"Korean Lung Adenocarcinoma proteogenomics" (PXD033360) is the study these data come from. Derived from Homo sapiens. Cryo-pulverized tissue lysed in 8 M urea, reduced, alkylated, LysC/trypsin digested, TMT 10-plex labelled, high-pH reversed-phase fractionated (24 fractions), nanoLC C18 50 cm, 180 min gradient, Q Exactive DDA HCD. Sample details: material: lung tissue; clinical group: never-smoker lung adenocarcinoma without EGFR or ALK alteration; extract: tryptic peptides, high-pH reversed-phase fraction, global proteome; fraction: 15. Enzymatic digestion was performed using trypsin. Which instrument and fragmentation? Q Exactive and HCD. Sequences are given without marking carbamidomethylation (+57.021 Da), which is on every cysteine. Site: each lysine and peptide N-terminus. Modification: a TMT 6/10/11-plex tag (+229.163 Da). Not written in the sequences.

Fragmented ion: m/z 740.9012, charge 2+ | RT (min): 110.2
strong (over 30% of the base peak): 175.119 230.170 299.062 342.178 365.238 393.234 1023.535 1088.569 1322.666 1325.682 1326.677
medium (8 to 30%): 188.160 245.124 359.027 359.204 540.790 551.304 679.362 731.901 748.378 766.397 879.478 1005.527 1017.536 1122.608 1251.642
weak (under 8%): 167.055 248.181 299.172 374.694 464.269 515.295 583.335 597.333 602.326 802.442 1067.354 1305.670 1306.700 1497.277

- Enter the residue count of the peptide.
  12 residues.

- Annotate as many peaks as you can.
  y1: 175.119
cleaved tag: 230.170
y2-NH3: 245.124
y3-NH3: 342.178
y3: 359.204
a1: 365.238
b1: 393.234
b2: 464.269
y5: 515.295
b3: 551.304
y6: 602.326
b4: 679.362
precursor-H2O^2: 731.901
b5-H2O: 748.378
b5: 766.397
y8: 802.442
b6: 879.478
b8-H2O: 1005.527
y10: 1017.536
b8: 1023.535
y11: 1088.569
b9: 1122.608
b11: 1306.700

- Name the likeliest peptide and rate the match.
  YASQSISGVPSR, 99%

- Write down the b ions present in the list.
  b1, b2, b3, b4, b5, b6, b8, b9 and b11.

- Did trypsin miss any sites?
  None were missed.

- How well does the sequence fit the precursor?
  Theoretical m/z = 740.9015, thus error = -0.4 ppm.